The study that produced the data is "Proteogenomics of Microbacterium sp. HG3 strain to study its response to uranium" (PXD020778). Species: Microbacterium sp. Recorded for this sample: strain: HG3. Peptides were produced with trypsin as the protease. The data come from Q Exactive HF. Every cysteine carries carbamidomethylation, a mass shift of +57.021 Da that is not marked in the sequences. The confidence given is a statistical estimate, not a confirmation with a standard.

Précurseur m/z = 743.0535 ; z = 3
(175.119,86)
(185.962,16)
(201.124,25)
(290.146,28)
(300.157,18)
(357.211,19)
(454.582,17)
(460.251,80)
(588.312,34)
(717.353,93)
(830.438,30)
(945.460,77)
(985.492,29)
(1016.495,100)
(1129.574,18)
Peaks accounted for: 175.119 y1, 201.124 b2, 290.146 y2, 300.157 int. GIE, 357.211 b4, 460.251 y4, 588.312 y5, 717.353 y6, 830.438 y7, 945.460 y8, 985.492 b10, 1016.495 y9, 1129.574 y10
Putative IDs:
1. LSVGIEDVGDLIADLEQGLDR: almost certain, 99%
Chemical formula: C95H159N25O36; Calculated mass: 2226.1380 Da; Precursor error: +0.3 ppm; Cleavages seen: 12 of 20; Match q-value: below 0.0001; Observed mass: 2226.139 Da; Residues whose order the peaks leave open: L1-S2, V3-G4, I5-D10, G18-L19